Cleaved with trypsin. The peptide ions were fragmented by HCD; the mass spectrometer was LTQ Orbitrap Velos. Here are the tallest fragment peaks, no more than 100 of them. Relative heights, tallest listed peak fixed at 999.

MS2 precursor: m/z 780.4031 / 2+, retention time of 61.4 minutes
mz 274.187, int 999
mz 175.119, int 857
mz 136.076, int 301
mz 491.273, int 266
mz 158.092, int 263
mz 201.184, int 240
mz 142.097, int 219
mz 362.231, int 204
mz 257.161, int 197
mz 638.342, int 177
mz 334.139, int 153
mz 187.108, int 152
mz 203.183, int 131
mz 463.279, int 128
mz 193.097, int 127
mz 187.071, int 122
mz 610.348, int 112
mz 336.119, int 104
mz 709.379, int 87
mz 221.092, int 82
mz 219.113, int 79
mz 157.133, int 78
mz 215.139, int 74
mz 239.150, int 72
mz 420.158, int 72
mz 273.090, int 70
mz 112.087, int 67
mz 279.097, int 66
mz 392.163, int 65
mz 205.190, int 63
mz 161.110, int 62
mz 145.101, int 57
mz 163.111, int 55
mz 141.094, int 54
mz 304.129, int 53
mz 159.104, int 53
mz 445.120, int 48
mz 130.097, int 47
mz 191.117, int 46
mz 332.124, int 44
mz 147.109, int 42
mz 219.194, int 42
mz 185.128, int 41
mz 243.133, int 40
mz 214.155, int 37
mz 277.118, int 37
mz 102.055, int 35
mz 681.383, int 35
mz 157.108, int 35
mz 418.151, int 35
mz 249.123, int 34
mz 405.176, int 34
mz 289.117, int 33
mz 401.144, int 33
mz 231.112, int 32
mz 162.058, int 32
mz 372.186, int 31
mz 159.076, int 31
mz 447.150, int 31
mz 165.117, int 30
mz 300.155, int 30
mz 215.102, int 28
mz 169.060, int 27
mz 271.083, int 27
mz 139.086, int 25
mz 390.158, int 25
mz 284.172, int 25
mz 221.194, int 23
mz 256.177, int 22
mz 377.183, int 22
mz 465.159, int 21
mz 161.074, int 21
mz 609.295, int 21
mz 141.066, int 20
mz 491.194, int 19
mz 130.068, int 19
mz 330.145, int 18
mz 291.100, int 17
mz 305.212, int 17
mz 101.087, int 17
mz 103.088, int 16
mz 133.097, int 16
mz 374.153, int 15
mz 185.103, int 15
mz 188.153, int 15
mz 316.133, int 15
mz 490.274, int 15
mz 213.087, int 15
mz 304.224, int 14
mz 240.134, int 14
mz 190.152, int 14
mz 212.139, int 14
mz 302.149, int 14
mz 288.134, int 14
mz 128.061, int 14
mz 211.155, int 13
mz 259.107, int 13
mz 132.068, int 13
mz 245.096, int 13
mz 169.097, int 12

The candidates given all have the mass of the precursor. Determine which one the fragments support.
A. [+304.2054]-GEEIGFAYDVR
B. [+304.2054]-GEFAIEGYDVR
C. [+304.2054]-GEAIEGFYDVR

B
Ion matches (b and y): 4 for A, 7 for B and 4 for C.

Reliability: high
Matched peaks:
y1 175.119
y2 274.187
y5 609.295
b1 362.231
b2 491.273
b3 638.342
b4 709.379
y1-H2O 157.108
y1-NH3 158.092
y2-H2O 256.177
y2-NH3 257.161
y3-NH3 372.186
a2 463.279
a3 610.348
a4 681.383
internal AI-CO 157.133
internal EG-CO 159.076
internal EG-H2O 169.060
internal AI 185.128
internal EG 187.071
internal DV-CO 187.108
internal FA-CO 191.117
internal GY-CO 193.097
internal DV 215.102
internal IE-CO 215.139
internal FA 219.113
internal GY 221.092
internal IE 243.133
internal EF-CO 249.123
internal EF-H2O 259.107
internal EF 277.118
internal YD 279.097
internal IEG 300.155
internal GYD 336.119
internal EGYD 465.159
E immonium 102.055
R-NH3 immonium 112.087
Y immonium 136.076
intact tag 305.212